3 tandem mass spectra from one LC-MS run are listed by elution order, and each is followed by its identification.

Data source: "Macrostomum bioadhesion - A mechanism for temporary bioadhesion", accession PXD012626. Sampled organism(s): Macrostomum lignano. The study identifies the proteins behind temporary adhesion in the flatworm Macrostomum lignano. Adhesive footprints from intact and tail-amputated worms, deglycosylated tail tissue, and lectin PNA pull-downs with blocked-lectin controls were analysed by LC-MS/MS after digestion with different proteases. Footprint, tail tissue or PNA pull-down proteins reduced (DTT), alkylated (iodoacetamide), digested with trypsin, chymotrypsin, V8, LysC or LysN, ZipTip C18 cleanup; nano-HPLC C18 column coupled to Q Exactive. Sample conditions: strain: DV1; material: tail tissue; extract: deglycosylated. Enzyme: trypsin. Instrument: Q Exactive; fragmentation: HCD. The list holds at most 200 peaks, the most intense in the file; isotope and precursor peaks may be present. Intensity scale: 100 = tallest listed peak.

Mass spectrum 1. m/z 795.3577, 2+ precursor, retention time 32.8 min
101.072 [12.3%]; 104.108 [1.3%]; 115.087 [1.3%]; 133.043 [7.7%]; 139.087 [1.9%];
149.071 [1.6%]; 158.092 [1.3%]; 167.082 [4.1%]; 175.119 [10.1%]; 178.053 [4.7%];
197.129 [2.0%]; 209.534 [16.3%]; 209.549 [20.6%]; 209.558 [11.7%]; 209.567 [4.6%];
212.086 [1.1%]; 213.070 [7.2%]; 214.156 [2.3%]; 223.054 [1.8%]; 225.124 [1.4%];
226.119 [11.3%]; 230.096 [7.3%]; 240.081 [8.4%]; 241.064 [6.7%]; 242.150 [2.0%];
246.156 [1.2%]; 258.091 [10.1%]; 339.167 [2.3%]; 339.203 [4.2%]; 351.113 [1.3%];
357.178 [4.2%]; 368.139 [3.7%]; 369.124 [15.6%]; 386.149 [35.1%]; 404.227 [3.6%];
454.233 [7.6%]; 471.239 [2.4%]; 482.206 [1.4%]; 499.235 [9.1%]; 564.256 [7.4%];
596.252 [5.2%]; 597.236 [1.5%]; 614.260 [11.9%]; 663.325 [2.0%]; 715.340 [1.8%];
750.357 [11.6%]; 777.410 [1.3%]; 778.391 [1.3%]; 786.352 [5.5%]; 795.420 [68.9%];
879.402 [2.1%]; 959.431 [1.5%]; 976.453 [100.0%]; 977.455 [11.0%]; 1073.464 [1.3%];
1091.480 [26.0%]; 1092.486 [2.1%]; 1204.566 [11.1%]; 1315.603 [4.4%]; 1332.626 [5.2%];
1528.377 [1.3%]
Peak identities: 175.119 y1 +R | 246.156 y2 +A | 404.227 y4 +SA | 564.256 y5 +C[+57.0215] | 663.325 y6 +V | 750.357 y7 +S | 879.402 y8 +E | 976.453 y9 +P | 1091.480 y10 +D | 1204.566 y11 +L | 1332.626 y12 +Q | 715.340 y13²⁺ +P | 258.091 b2 +C[+57.0215]P | 386.149 b3 +Q | 499.235 b4 +L | 614.260 b5 +D | 158.092 y1-NH3 | 959.431 y9-NH3 | 1073.464 y10-H2O | 1315.603 y12-NH3 | 240.081 b2-H2O | 368.139 b3-H2O | 369.124 b3-NH3 | 482.206 b4-NH3 | 596.252 b5-H2O | 597.236 b5-NH3 | 133.043 a1 | 230.096 a2 | 471.239 a4 | 786.352 p-H2O²⁺ | 214.156 int(QL-CO) | 226.119 int(PQ) | 242.150 int(QL) | 339.203 int(PQL) | 357.178 int(QLD) | 454.233 int(PQLD) | 101.072 imm. Q | 977.455 y9 13C | 1092.486 y10 13C
Proposed peptide: C[+57.0215]PQLDPESVC[+57.0215]SAAR
Probability correct: 99%
Precursor mass error: +2.2 ppm | Explained intensity: 69%

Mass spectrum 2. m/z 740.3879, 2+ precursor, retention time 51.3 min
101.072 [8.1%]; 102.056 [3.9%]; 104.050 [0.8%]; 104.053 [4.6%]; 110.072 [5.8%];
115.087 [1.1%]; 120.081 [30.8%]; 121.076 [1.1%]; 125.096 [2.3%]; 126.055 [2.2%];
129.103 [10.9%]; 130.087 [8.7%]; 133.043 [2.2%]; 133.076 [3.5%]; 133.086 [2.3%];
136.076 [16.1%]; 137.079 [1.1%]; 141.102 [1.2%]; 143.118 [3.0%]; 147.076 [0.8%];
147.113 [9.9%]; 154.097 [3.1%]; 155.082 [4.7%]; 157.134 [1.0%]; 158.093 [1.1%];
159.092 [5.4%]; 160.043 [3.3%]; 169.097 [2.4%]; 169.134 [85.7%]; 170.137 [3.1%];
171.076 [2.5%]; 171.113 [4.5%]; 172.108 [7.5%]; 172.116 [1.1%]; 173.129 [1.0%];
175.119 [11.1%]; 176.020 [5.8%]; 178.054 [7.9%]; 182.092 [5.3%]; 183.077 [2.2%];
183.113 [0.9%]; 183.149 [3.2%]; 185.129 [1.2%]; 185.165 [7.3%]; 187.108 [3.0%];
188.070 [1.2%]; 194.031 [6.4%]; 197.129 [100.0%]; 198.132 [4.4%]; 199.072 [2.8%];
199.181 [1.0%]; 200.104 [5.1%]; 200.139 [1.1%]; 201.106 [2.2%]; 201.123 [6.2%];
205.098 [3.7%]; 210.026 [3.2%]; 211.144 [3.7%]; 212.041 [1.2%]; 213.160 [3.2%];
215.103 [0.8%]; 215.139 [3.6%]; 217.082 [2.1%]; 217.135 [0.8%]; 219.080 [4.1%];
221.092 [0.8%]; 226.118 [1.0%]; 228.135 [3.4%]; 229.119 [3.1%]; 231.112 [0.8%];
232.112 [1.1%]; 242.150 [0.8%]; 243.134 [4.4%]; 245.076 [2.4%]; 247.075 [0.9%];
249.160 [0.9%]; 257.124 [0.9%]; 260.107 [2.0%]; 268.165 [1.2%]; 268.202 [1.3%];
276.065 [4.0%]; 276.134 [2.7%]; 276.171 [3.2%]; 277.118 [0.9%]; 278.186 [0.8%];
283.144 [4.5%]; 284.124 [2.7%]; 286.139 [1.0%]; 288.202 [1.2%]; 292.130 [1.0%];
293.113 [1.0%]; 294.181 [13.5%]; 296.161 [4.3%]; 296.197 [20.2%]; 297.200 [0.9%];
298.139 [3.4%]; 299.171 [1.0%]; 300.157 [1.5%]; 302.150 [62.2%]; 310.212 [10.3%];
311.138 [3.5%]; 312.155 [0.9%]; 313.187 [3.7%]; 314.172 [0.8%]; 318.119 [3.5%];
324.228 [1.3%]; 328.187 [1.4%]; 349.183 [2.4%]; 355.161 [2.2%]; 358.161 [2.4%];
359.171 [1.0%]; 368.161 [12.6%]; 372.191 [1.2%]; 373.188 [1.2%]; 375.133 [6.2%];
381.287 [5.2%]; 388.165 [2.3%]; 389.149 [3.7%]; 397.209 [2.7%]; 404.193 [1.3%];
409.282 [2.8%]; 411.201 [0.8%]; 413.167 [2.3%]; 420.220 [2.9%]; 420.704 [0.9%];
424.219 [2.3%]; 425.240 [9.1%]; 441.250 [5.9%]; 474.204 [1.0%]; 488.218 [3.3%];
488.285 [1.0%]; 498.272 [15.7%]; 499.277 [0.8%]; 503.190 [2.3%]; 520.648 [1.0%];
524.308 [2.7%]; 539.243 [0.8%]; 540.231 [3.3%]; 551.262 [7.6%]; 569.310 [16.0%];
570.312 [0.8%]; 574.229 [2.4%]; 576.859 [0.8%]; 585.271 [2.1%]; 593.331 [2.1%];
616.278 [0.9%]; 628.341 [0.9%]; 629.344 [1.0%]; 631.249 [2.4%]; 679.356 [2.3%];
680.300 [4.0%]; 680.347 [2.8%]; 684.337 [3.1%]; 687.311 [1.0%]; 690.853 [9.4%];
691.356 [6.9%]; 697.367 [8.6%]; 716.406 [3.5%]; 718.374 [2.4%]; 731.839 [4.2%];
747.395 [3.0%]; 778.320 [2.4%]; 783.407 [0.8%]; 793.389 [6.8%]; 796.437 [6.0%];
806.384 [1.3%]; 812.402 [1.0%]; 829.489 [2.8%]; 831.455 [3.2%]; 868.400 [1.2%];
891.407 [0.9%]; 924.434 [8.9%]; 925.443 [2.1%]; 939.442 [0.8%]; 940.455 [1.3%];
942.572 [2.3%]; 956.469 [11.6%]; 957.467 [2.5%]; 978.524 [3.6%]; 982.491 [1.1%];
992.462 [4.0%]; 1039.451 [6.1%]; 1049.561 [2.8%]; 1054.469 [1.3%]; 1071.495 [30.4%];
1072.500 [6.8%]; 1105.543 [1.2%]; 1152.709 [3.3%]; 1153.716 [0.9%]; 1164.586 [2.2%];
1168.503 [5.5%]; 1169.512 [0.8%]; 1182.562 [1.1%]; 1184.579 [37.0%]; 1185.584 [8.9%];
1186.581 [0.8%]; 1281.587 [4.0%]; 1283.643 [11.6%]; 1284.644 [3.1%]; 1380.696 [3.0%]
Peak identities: 147.113 y1 +K | 294.181 y2 +F | 441.250 y3 +F | 498.272 y4 +G | 569.310 y5 +A | 697.367 y6 +Q | 796.437 y7 +V | 956.469 y8 +C[+57.0215] | 1071.495 y9 +D | 1184.579 y10 +I | 1283.643 y11 +V | 1380.696 y12 +P | 690.853 y12²⁺ | 197.129 b2 +VP | 296.197 b3 +V | 409.282 b4 +I | 524.308 b5 +D | 684.337 b6 +C[+57.0215] | 783.407 b7 +V | 129.103 y1-H2O | 130.087 y1-NH3 | 276.171 y2-H2O | 424.219 y3-NH3 | 680.347 y6-NH3 | 939.442 y8-NH3 | 1054.469 y9-NH3 | 278.186 b3-H2O | 169.134 a2 | 268.202 a3 | 381.287 a4 | 185.165 int(VI-CO) | 200.139 int(VQ-CO) | 201.123 int(ID-CO) | 205.098 int(GF) | 213.160 int(VI) | 228.135 int(VQ) | 229.119 int(ID) | 232.112 int(C[+57.0215]V-CO) | 257.124 int(QAG) | 260.107 int(C[+57.0215]V) | 276.065 int(DC[+57.0215]) | 276.134 int(AGF) | 299.171 int(VQA) | 310.212 int(PVI) | 328.187 int(VID) | 375.133 int(DC[+57.0215]V) | 388.165 int(C[+57.0215]VQ) | 389.149 int(IDC[+57.0215]) | 404.193 int(QAGF) | 425.240 int(PVID) | 488.218 int(VIDC[+57.0215]) | 503.190 int(DC[+57.0215]VQ) | 585.271 int(PVIDC[+57.0215]) | 101.072 imm. Q | 120.081 imm. F | 133.043 imm. C(cam) | 170.137 a2 13C | 198.132 b2 13C | 297.200 b3 13C | 499.277 y4 13C | 570.312 y5 13C | 691.356 y12²⁺ 13C | 957.467 y8 13C | 1072.500 y9 13C | 1185.584 y10 13C | 1186.581 y10 13C2 | 1284.644 y11 13C
Proposed peptide: VPVIDC[+57.0215]VQAGFFK
Probability correct: 99%
Precursor mass error: +1.4 ppm | Explained intensity: 58%
Probably mixed in: QALEDMLEMASSR [z=2] - 175.119 y1 | 200.104 b2 | 313.187 b3 | 349.183 y3 | 420.220 y4 | 551.262 y5 | 680.300 y6 | 793.389 y7 | 924.434 y8 | 1039.451 y9 | 1168.503 y10 | 1281.587 y11

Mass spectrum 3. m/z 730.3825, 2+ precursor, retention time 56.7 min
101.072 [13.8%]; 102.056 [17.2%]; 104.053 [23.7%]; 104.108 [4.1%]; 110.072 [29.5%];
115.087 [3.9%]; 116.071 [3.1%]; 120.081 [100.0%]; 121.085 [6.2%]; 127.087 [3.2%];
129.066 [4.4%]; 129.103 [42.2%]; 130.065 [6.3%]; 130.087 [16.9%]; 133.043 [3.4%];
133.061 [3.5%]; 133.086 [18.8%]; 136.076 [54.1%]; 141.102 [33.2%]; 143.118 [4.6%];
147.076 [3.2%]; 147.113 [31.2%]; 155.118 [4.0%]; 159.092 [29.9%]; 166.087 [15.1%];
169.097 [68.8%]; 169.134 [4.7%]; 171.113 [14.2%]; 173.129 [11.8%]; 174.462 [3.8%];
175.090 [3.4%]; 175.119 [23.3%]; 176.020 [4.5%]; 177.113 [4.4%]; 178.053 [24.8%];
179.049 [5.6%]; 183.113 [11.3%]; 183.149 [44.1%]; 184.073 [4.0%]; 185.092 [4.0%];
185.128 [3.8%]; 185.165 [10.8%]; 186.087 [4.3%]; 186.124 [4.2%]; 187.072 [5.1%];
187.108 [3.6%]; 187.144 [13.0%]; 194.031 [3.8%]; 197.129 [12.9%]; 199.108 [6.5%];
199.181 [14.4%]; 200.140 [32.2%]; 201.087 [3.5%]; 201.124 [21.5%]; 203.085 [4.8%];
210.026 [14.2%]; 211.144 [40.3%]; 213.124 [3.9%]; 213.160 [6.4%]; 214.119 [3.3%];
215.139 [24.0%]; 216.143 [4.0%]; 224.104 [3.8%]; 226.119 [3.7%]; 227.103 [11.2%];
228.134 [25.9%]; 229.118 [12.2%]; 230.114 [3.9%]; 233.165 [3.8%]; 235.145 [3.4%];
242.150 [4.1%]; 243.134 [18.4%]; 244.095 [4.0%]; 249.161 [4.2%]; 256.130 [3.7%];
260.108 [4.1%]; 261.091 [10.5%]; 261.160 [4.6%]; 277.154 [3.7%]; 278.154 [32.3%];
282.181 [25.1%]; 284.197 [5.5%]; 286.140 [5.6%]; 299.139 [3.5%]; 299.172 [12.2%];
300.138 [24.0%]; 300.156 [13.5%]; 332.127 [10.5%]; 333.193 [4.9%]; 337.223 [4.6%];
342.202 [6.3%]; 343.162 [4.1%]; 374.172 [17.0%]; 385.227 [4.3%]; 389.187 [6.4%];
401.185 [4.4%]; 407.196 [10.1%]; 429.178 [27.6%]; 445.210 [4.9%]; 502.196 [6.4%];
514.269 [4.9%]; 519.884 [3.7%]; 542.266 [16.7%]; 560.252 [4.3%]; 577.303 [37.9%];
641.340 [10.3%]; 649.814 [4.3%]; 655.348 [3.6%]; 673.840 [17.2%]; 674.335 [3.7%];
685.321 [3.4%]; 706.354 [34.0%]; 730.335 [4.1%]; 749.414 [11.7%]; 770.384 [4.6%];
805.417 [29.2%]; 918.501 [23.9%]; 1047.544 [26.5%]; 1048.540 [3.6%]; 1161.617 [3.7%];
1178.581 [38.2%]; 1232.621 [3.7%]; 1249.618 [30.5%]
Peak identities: 147.113 y1 +K | 278.154 y2 +M | 407.196 y3 +E | 577.303 y5 +GL | 805.417 y7 +VE | 918.501 y8 +L | 1047.544 y9 +E | 1178.581 y10 +M | 1249.618 y11 +A | 673.840 y12²⁺ +P | 211.144 b2 +LP | 282.181 b3 +A | 542.266 b5 +ME | 655.348 b6 +L | 129.103 y1-H2O | 130.087 y1-NH3 | 389.187 y3-H2O | 183.149 a2 | 514.269 a5 | 286.140 int(VEG) | 300.138 int(PAM) | 300.156 int(EGL) | 332.127 int(AME) | 342.202 int(ELV) | 374.172 int(MEL) | 429.178 int(PAME) | 445.210 int(AMEL) | 102.056 imm. E | 104.053 imm. M | 674.335 y12²⁺ 13C | 1048.540 y9 13C
Proposed peptide: LPAMELVEGLEMK
Probability correct: 99%
Precursor mass error: +2.9 ppm | Explained intensity: 39%